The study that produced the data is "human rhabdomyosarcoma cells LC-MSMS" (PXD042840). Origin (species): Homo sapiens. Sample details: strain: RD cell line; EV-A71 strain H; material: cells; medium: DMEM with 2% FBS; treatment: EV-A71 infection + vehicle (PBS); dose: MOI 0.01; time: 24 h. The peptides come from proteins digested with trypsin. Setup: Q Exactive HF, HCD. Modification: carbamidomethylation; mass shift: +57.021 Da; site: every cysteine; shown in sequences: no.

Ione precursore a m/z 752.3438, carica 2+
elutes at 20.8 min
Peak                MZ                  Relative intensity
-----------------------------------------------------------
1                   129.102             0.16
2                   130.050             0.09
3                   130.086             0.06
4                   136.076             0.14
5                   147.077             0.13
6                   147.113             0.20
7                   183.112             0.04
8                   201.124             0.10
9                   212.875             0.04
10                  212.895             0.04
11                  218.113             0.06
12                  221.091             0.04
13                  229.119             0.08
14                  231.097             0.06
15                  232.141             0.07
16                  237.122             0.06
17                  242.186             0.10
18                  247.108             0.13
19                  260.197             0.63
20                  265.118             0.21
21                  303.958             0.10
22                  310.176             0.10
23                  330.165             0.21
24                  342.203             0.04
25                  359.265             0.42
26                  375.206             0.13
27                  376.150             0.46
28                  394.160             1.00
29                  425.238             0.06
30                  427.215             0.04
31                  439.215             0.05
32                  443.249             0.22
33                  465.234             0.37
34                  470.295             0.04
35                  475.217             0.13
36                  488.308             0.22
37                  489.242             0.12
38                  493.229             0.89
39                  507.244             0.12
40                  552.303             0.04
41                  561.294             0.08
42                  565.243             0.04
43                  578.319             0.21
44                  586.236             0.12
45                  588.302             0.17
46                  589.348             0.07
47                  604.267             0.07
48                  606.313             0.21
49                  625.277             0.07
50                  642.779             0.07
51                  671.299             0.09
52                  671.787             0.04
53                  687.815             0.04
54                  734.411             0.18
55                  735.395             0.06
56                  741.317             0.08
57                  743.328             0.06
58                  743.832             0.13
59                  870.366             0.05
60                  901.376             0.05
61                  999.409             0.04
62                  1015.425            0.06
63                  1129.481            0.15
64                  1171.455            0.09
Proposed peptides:
1. EREDEELNNPMK: 0.90
Mods: none
Calculated monoisotopic mass: 1502.6671 Da
Explained intensity: 13%
Backbone bonds with an ion: 5 of 11
Organism: Homo sapiens
Order taken from the database: R2-L7, P10-M11
Fragment assignments:
147.113 y1
375.206 y3
489.242 y4
687.815 y11^2
901.376 b7
1015.425 b8
1129.481 b9
565.243 b9^2
129.102 y1-18
130.086 y1-17
743.328 parent-18^2
743.832 parent-17^2